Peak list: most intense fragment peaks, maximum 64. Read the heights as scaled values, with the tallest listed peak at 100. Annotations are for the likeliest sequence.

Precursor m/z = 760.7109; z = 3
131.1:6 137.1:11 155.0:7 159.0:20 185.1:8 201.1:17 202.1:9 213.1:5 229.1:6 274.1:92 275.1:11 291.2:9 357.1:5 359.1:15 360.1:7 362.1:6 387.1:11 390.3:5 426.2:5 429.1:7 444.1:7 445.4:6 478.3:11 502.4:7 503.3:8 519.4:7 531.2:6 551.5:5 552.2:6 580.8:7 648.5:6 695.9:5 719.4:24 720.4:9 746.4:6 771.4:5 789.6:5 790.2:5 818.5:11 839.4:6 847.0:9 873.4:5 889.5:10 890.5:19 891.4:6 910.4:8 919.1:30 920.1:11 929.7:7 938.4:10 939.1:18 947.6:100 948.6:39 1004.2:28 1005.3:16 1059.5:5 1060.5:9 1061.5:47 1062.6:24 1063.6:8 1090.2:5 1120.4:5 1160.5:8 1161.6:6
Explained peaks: 155.0 [y1+], 291.2 [y2+], 390.3 [y3+], 519.4 [y4+], 648.5 [y5+], 719.4 [y6+], 818.5 [y7+], 889.5 [y8+], 445.4 [y8++], 1061.5 [y10+], 531.2 [y10++], 1160.5 [y11+], 580.8 [y11++], 695.9 [y13++], 746.4 [y14++], 847.0 [y16++], 890.5 [y17++], 919.1 [y18++], 947.6 [y19++], 1004.2 [y20++], 1090.2 [y22++], 159.0 [b2+], 274.1 [b3+], 387.1 [b4+], 444.1 [b5+], 1120.4 [b12+], 137.1 [y1-H2O+], 502.4 [y4-NH3+], 426.2 [b5-H2O+], 771.4 [b9-H2O+], 873.4 [b10-NH3+], 131.1 [a2+], 359.1 [a4+], 720.4 [y6+ M+1], 1062.6 [y10+ M+1], 1161.6 [y11+ M+1]
Best match: TGDLGGSNSTTEVGDAVAEEVK[Label:13C(6)15N(2)]K[Label:13C(6)15N(2)] (secure)
Modifications: a heavy SILAC label on K22 and a heavy SILAC label on K23
Backbone bonds with an ion: 19 of 22
Source protein: 3-isopropylmalate dehydrogenase (LEU2, P04173)
Location: 339-361
Organism: Saccharomyces cerevisiae
Precursor neutral mass: 2279.111 Da
Order taken from the database: N8-S9, T11-E12, G14-D15

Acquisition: The sample material stems from Saccharomyces cerevisiae. Conditions of this sample: material: chromatin fraction. The protease used was trypsin. The measurements used Orbitrap Fusion as the mass spectrometer and HCD for fragmentation. MS2 resolution: low (0.5 m/z tolerance).